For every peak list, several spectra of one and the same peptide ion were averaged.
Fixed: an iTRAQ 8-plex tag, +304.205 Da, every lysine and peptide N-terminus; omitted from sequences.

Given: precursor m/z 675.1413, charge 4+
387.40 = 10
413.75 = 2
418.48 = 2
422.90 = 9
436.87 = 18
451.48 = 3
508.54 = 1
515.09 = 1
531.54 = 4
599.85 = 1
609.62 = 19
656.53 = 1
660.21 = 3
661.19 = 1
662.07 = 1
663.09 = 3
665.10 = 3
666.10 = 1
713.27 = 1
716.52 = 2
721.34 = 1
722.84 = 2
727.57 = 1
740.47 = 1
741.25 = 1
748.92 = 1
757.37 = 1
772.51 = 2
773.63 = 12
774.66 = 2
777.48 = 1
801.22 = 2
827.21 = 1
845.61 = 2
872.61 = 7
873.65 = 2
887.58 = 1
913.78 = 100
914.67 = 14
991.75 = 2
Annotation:
387.40  b5++
436.87  b6++
451.48  y1
531.54  b2
716.52  b4
773.63  b5
774.66  b5 isotope
872.61  b6
873.65  b6 isotope
913.78  y14++
991.75  y16++
Best match: LIGQGVPQDFLVSAAVAEFK (very likely)
Modifications: only the fixed ones | Calculated monoisotopic mass: 2696.5363 Da | Species: Arabidopsis thaliana

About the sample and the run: The sample analysed here came from Arabidopsis thaliana. The fragmentation method was CID. Fragments were measured at unit resolution, so match them within 0.5 m/z.